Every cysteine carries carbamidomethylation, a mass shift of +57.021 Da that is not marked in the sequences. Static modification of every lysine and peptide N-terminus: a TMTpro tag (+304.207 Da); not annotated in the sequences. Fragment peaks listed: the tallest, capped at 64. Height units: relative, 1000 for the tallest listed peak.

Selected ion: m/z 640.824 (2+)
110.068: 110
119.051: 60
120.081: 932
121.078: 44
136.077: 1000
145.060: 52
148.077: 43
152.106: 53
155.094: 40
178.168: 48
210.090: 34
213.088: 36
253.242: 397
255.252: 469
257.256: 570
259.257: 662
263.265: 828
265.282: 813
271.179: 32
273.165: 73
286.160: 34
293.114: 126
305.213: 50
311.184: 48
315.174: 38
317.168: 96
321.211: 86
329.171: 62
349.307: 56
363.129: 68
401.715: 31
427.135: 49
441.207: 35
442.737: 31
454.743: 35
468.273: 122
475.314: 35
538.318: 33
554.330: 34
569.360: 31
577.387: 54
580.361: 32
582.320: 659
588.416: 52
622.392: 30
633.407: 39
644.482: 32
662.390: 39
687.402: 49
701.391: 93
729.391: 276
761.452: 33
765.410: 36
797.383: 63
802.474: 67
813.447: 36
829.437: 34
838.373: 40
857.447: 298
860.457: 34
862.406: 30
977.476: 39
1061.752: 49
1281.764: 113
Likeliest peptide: YNFQYEL
P(correct): 80%
Not ruled out: none in contention
Neutral mass: 1279.633 Da
Annotated peaks: imm Y (136.08); imm F (120.08); b2 (582.32); b4 (857.45); b3 (729.39); b1 (468.27); a3 (701.39); intact tag (305.21); a2 (554.33)

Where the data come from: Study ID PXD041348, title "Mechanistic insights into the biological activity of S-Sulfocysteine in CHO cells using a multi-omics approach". Sample species: Cricetulus griseus. Conditions of this sample: run type: fraction series; strain: CHO-K1 GS; material: cells; extract: tryptic peptides, high pH reversed-phase fraction; fraction: fraction 2. The protein sample was treated with trypsin for digestion. Analysis was carried out on timsTOF Pro.